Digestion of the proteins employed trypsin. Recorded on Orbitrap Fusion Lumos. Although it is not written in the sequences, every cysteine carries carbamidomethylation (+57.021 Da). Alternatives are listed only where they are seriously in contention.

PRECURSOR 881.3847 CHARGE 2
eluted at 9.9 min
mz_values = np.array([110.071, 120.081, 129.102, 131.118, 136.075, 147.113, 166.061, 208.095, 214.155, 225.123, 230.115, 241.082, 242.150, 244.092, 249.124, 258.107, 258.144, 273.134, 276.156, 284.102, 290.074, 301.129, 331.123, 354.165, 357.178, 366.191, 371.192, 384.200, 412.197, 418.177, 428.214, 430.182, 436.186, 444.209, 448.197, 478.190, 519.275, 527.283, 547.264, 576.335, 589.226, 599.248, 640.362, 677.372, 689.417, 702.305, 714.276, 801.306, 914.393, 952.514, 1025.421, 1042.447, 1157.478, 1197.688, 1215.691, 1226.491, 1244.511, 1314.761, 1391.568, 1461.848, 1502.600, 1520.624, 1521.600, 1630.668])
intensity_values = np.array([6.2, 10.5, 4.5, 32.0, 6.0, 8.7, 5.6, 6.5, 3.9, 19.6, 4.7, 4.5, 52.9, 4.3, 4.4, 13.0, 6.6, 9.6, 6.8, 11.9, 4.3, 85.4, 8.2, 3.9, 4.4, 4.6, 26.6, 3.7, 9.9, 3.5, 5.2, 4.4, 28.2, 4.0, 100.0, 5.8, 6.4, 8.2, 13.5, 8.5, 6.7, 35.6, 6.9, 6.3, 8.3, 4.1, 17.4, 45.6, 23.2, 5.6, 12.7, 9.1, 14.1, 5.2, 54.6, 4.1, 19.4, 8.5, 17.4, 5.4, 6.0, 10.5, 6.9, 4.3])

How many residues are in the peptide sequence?
Its length is 14 residues.

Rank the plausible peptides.
LQEFSDQLSDYCEK
Posterior probability: 0.99

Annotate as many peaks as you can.
242.15 (b2); 801.31 (y6); 599.25 (y4); 436.19 (y3); 371.19 (b3); 914.39 (y7); 225.12 (b2-NH3); 1244.51 (y10); 1391.57 (y11); 714.28 (y5); 1157.48 (y9); 258.11 (int QE); 1025.42 (y8-NH3); 1520.62 (y12); 120.08 (immonium F); 1042.45 (y8); 147.11 (y1); 331.12 (int SDQ); 276.16 (y2); 258.14 (y2-H2O); 1502.60 (y12-H2O); 136.08 (immonium Y); 478.19 (int FSDQ); 230.12 (int QE-CO); 129.10 (y1-H2O); 357.18 (int DQL); 244.09 (int DQ); 1630.67 (y13-H2O); 702.31 (b6-H2O); 1226.49 (y10-H2O); 444.21 (int SDQL); 354.17 (b3-NH3); 214.16 (a2); 418.18 (y3-H2O)

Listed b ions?
b2 and b3.